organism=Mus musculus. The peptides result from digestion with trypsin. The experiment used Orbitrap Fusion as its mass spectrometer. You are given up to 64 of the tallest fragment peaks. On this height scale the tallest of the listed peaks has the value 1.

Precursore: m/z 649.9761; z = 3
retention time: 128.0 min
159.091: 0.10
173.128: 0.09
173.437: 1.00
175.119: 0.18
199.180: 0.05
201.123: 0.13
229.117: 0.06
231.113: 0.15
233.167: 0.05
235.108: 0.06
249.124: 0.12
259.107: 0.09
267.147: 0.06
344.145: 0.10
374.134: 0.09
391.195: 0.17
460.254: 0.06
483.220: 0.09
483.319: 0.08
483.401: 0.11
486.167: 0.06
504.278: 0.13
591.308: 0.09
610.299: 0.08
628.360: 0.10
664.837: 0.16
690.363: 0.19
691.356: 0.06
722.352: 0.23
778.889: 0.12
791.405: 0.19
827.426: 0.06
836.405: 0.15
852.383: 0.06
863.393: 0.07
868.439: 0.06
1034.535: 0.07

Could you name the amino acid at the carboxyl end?
Arginine [R].

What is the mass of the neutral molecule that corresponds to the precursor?
Subtract 1.00728 from the m/z and multiply the result by 3: 1946.906 Da.

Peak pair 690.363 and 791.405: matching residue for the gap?
The separation is 101.042, consistent with threonine (T) at residue mass 101.048.

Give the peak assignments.
175.119 is y1+ +R, 391.195 is y3+ +TD, 504.278 is y4+ +I, 690.363 is y5+ +W, 791.405 is y6+ +T, 460.254 is y7++ +K, 1034.535 is y8+ +D, 591.308 is y9++ +F, 664.837 is y10++ +F, 722.352 is y11++ +D, 778.889 is y12++ +L, 836.405 is y13++ +D, 259.107 is b2-H2O+, 374.134 is b3-H2O+, 249.124 is a2+, 201.123 is DL-CO internal, 229.117 is DL internal, 344.145 is DLD internal, 159.091 is imm W, 691.356 is y5+ isotope

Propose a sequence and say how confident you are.
EFDLDFFDKTWITDR, probability 0.99

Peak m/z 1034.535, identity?
You are looking at y8+ at m/z 1034.535, which corresponds to the last 8 residues (DKTWITDR), charge 1+.

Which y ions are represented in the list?
y1, y3, y4, y5, y6, y7, y8, y9, y10, y11, y12 and y13.